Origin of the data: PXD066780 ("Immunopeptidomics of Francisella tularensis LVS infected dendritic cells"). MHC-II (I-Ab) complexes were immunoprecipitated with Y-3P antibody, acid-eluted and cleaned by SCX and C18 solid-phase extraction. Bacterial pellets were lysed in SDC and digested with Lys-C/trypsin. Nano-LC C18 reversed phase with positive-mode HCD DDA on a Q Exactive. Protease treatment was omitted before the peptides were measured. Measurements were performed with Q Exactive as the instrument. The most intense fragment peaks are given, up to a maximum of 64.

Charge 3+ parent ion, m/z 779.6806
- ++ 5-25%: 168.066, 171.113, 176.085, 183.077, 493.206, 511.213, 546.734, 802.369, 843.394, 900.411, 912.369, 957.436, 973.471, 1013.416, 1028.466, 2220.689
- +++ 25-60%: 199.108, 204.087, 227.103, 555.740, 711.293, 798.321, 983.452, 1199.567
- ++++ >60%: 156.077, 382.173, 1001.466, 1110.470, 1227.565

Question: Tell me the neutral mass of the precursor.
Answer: First m/z − 1.00728, then × 3: 2336.020 Da.

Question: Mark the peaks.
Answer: 156.08 -> y1 +H | 382.17 -> y3 +PE | 511.21 -> y4 +E | 711.29 -> y6 +AE | 798.32 -> y7 +S | 912.37 -> y8 +N | 1013.42 -> y9 +T | 1110.47 -> y10 +P | 555.74 -> y10^2 | 843.39 -> b8 | 900.41 -> b9 +G | 1001.47 -> b10 +T | 1227.57 -> b12 +PE | 493.21 -> y4-H2O | 546.73 -> y10-H2O^2 | 183.08 -> b2-NH3 | 983.45 -> b10-H2O | 973.47 -> a10 | 1199.57 -> a12 | 171.11 -> int(TP-CO) | 199.11 -> int(TP) | 227.10 -> int(PE)

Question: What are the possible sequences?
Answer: AQEDSRGVGTPEPTNSAEEPEH
Posterior probability: 99%

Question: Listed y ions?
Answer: y1, y3, y4, y6, y7, y8, y9 and y10.

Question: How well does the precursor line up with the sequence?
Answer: We calculate m/z 779.6790, so the error is +2.0 ppm.

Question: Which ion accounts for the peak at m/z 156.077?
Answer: Peak at m/z 156.077, assigned y1: the last residue (H), charge 1+.